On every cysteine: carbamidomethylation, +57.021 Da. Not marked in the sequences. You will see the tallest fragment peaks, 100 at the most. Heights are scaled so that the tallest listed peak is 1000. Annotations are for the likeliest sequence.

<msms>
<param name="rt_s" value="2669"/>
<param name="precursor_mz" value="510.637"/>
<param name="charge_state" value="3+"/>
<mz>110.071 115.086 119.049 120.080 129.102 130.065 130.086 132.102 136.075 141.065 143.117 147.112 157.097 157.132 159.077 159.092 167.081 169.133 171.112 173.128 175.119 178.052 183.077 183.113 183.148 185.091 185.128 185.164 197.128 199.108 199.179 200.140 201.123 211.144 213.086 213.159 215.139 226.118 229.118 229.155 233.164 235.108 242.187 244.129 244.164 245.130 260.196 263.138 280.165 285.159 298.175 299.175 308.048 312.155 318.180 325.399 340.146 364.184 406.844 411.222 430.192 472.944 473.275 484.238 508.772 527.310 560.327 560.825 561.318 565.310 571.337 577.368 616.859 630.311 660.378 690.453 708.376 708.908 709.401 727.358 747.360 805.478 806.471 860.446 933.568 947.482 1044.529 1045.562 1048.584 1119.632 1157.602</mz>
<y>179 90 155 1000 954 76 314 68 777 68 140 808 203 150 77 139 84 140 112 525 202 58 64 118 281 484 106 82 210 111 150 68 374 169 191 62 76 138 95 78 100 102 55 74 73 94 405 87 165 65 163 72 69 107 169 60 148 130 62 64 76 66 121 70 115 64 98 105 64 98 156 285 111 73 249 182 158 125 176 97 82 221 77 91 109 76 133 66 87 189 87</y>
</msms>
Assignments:
ion	m/z
y1 +K	147.11
y2 +L	260.20
y5 +GFI	577.37
y6 +I	690.45
y7 +D	805.48
y8 +K	933.57
y9 +D	1048.58
y10 +A	1119.63
y10^2+	560.33
y11^2+ +I	616.86
y12^2+ +S	660.38
y13^2+ +P	708.91
b2 +LP	211.14
b3 +S	298.18
b11	1157.60
y1-H2O	129.10
y1-NH3	130.09
y2-H2O	242.19
b3-H2O	280.17
a2	183.15
IGF internal	318.18
ADKD internal	430.19
PSIAD internal	484.24
imm F	120.08
y10^2+ iso1	560.83
Shortlist:
1. LPSIADKDIGFILK | 0.99
PTMs: none | Calculated mass: 1528.8865 Da | Share of listed intensity explained: 43% | Backbone bonds with an ion: 12 of 13 | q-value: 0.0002 | Order taken from the database: G10-F11

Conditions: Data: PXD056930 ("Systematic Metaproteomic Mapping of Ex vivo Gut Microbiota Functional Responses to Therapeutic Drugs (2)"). Conditions of this sample: organism: human gut metagenome; material: feces (ex vivo cultured gut microbiota). Digestion: trypsin. MS2 spectra: HCD, acquired on Orbitrap Exploris 480.